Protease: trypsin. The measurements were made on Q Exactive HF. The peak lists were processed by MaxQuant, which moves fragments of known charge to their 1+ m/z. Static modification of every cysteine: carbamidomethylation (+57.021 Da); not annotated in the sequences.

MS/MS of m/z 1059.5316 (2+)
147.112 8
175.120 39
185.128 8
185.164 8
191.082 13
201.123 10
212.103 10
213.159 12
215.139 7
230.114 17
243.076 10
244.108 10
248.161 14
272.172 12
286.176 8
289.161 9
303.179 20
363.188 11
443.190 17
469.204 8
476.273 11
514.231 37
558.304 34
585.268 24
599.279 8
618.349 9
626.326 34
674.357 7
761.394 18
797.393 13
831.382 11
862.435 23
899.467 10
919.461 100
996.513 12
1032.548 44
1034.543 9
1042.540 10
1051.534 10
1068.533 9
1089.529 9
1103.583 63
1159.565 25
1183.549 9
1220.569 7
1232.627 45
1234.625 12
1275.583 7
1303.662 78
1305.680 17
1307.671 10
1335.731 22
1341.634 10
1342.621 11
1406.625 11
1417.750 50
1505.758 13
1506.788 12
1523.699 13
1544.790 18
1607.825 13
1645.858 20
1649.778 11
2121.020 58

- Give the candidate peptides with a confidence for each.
  GWTQTQLAEALGTSQSAVNR (0.99)

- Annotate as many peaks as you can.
  175.120: y(1), 244.108: b(2), 289.161: y(2), 674.357: y(6), 761.394: y(7), 797.393: b(7)-H2O, 862.435: y(8), 919.461: y(9), 1032.548: y(10), 1103.583: y(11), 1232.627: y(12), 1303.662: y(13), 1544.790: y(15), 1645.858: y(16)

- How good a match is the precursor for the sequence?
  The error is -0.7 ppm relative to the theoretical m/z of 1059.5323.

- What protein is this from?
  UDP-N-acetylglucosamine 1-carboxyvinyltransferase (murAA1, A0ABY3YXP6), residues 21 to 40.

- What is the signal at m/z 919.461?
  m/z 919.461 is labelled y(9), which refers to the last 9 residues (GTSQSAVNR), charge 1+.

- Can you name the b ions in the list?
  b2.